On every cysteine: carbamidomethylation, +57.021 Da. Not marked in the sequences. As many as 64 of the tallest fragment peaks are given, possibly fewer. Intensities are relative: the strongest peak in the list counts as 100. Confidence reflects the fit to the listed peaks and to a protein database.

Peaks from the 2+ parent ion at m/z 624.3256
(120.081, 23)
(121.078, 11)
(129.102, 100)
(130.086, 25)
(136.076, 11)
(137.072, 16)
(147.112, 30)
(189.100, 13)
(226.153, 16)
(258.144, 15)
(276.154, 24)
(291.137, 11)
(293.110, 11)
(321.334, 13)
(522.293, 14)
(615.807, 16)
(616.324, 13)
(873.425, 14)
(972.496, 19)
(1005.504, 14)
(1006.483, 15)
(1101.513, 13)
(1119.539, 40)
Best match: KPENWAFVEK (99%)
Modifications: none
Molecular formula: C59H86N14O16
Calculated monoisotopic mass: 1246.6346 Da
Backbone bonds with an ion: 6 of 9
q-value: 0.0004
Order not fixed by the main ion series: E3-A6
Assigned peaks:
(120.081, 23) = Imm-F
(121.078, 11) = ?
(129.102, 100) = y1-H2O
(130.086, 25) = y1-NH3
(136.076, 11) = ?
(137.072, 16) = ?
(147.112, 30) = y1
(189.100, 13) = ?
(226.153, 16) = b2
(258.144, 15) = y2-H2O
(276.154, 24) = y2
(291.137, 11) = ?
(293.110, 11) = ?
(321.334, 13) = ?
(522.293, 14) = y4
(615.807, 16) = parent-NH3 2+
(616.324, 13) = ?
(873.425, 14) = b7
(972.496, 19) = b8
(1005.504, 14) = ?
(1006.483, 15) = ?
(1101.513, 13) = ?
(1119.539, 40) = y9

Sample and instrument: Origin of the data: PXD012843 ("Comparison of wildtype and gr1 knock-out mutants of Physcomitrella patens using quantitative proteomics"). The sample was prepared from Physcomitrium patens. 15N metabolic labelling of protonema, mill homogenisation, SDS extraction, FASP tryptic digestion; nanoLC C18 50 cm gradient on Q Exactive Plus, positive mode, top-12 HCD data-dependent acquisition. The sample: material: protonema; treatment: low light; mixed genotypes: wild type background (plastid roGFP2 sensor line) and gr1 knockout. enzyme=trypsin. For these spectra the fragmentation method was HCD.